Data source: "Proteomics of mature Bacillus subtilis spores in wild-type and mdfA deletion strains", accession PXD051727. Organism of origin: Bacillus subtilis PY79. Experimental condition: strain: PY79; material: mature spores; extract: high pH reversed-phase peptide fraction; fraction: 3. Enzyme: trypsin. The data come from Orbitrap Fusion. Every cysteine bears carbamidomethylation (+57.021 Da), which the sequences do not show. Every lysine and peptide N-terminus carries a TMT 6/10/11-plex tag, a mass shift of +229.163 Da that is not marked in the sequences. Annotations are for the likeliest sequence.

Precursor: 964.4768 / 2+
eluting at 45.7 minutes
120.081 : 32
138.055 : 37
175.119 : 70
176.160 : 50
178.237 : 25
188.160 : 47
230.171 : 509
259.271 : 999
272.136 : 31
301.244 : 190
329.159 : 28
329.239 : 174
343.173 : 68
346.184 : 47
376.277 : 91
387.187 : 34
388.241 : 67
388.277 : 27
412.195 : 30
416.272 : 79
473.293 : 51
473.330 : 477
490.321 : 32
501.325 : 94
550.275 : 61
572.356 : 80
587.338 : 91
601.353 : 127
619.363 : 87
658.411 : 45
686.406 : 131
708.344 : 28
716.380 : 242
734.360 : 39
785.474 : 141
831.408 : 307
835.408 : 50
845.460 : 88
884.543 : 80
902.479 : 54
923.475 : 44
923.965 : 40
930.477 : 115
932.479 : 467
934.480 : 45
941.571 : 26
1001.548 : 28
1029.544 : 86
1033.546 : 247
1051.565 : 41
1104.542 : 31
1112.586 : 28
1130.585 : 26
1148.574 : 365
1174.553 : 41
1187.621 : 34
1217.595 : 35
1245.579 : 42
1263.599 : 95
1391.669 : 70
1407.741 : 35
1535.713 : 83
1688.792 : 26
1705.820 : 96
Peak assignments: y1 175.119, y3 346.184, b1 329.239, b2 416.272, b3 473.293, b4 601.353, b5 716.380, b6 831.408, b7 930.477, b8 1029.544, b9 1130.585, b10 1187.621, y2-NH3 272.136, y3-NH3 329.159, y7-CH4SO 734.360, y8-CH4SO 835.408, y9-CH4SO 934.480, y10-CH4SO 1033.546, y11-CH4SO 1148.574, y12-CH4SO 1263.599, y15-CH4SO 1535.713, b9-H2O 1112.586, a1 301.244, a2 388.277, a7 902.479, a8 1001.548, precursor-CH4SO²⁺ 932.479, imm. F 120.081, intact tag 230.171
Proposed peptide: VSGQN(+0.98)DVVTGTFM(+15.99)GNR
Confidence: very strong, 99%
Close rivals: none
Mods: deamidation on N5 and oxidation on M13 | Mass error: +4.3 ppm | Share of listed intensity explained: 52% | Bonds covered: 12 of 15 | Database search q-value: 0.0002 | Source protein: Surfactin synthase subunit 1 (srfAA, P27206) | Neutral mass: 1926.939 Da | Residues the ladder does not order: T11-M13, G14-N15